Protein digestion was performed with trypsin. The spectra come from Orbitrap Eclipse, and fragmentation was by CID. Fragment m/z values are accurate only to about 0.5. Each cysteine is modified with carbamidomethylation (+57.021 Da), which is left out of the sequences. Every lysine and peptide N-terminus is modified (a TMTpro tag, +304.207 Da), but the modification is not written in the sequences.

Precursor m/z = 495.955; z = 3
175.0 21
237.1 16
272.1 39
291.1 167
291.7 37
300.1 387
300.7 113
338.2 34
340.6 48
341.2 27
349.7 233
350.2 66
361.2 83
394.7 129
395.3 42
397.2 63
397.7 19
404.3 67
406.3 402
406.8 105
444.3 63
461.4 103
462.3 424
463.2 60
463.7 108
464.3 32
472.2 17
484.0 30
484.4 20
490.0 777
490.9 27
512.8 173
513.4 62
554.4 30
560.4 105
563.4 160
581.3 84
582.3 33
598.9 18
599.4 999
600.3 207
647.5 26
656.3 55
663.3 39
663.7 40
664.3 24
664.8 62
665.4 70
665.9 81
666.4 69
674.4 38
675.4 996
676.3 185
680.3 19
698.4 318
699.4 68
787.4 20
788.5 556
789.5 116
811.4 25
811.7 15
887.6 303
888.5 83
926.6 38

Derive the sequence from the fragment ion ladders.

The 3+ precursor ion, m/z 495.955, has neutral mass 1484.843 Da.

The y ladder begins at 19.018 (water plus a proton) and is read from the C-terminus:
y2 361.2: +342.2 = a mass that would fit R + W
y3 462.3: +101.1 = T
y4 599.4: +137.1 = H
y5 698.4: +99.0 = V
y7 926.6: +228.2 = a mass that would fit D + L/I, or E + V, or M + P, or N + N
Delta mass, final y ion to intact peptide (MH+): 559.3 = a mass that would fit R + V, after taking off the terminal +304.21

In the b series, reading runs from the N-terminus and begins at a proton (1.007):
b1 404.3: +403.3 = V with the terminal +304.21
b2 461.4: +57.1 = G
b3 560.4: +99.0 = V
b4 675.4: +115.0 = D
b5 788.5: +113.1 = L/I
b6 887.6: +99.1 = V

Together the steps give VGVDLVHT[342.2], with each open stretch written as its mass. Any L could be I.

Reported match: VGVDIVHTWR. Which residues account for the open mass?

- WR: calculated 342.180, observed 342.2
Whole peptide: calculated 1484.842 Da, measured 1484.843.

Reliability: 99%
Explained peaks: y4++ at 300.1 | y5++ at 349.7 | y2 at 361.2 | b5++ at 394.7 | b1 at 404.3 | y6++ at 406.3 | b2 at 461.4 | y3 at 462.3 | y3 M+1 at 463.2 | y7++ at 463.7 | precursor-H2O+++ at 490.0 | b7++ at 512.8 | b8-H2O++ at 554.4 | b3 at 560.4 | b8++ at 563.4 | y4-H2O at 581.3 | y4 at 599.4 | y4 M+1 at 600.3 | b4 at 675.4 | b4 M+1 at 676.3 | y5 at 698.4 | y5 M+1 at 699.4 | b5 at 788.5 | b5 M+1 at 789.5 | b6 at 887.6 | b6 M+1 at 888.5 | y7 at 926.6